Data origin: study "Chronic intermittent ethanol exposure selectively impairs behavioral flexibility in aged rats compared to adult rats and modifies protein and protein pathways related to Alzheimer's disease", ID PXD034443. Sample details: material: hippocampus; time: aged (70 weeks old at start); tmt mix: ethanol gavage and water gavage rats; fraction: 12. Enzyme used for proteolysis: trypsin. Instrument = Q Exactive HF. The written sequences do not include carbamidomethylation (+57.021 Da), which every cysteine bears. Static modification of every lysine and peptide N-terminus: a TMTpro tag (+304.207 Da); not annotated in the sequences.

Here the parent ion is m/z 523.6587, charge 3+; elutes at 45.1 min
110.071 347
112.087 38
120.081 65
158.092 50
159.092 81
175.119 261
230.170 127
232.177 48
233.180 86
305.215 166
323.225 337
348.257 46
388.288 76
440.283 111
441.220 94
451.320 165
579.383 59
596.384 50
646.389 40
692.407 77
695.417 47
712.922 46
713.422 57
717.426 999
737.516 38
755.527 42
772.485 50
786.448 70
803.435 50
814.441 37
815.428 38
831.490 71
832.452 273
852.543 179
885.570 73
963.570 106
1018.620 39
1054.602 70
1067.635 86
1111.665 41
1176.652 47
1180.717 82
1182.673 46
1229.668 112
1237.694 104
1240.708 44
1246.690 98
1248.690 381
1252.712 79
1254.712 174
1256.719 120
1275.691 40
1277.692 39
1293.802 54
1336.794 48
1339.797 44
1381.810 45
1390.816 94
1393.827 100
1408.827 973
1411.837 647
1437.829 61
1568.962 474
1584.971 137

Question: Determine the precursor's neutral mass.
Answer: The neutral mass is 1567.954 Da, from (m/z − 1.00728) × 3.

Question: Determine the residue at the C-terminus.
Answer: Arginine [R].

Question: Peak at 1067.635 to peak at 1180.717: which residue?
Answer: They sit 113.082 apart, and that matches leucine or isoleucine (L/I) (residue mass 113.084).

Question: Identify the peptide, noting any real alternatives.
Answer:
1) KN[Deamidated]AGSLLTR (0.99)

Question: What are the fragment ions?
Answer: y1 175.12, y6 646.39, y7 717.43, y8 832.45, b1 737.52, b2 852.54, b5 1067.64, b6 1180.72, b7 1293.80, y1-17 158.09, y8-18 814.44, y8-17 815.43, b4-17 963.57, precursor 1568.96, imm. R-17 112.09, whole tag 305.22

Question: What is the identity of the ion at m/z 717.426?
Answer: m/z: 717.426 | Ion: y7 | Description: the last 7 residues (AGSLLTR), charge 1+

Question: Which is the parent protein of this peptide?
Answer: V-type proton ATPase subunit C 1 (Atp6v1c1, Q5FVI6), residues 156 to 164; the same sequence is also encoded elsewhere (other genes: 1).